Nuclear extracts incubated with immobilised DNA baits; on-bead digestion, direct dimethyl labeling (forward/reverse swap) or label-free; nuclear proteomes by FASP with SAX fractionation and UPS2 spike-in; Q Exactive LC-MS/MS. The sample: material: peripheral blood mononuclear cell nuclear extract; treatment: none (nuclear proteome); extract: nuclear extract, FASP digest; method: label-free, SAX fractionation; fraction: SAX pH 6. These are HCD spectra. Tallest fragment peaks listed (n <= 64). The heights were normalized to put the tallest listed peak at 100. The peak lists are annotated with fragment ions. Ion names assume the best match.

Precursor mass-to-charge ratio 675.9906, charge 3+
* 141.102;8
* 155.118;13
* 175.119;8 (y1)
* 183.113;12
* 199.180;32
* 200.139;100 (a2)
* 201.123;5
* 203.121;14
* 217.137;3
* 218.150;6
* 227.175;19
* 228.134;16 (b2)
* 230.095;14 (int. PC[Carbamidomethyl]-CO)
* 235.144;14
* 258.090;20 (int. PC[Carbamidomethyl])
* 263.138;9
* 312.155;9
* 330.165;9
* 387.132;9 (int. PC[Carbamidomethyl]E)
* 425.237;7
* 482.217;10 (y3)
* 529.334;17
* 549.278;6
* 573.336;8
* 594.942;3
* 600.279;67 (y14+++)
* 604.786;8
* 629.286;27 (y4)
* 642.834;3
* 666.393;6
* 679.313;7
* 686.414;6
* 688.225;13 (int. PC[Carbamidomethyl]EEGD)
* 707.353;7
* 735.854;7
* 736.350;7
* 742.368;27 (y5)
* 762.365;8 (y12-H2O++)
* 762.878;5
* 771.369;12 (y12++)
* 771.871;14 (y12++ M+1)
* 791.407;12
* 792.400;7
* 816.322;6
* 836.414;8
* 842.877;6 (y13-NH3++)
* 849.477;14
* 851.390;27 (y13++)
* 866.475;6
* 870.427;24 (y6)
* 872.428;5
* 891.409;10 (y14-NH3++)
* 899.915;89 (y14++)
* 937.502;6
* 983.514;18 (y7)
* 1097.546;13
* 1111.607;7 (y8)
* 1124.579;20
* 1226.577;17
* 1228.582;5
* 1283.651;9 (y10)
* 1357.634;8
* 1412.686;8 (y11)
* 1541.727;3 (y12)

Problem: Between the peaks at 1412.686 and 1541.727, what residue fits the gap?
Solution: Gap: 129.041 | Match: glutamate (E) | Residue mass: 129.043

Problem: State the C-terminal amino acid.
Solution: Arginine, written R.

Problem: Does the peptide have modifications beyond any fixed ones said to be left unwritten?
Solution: Affirmative: carbamidomethylation on C4 and carbamidomethylation on C14.

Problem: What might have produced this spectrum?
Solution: NIPC[Carbamidomethyl]EEGDKLQLFC[Carbamidomethyl]FR
Chance of being right: 0.99
Other contenders: -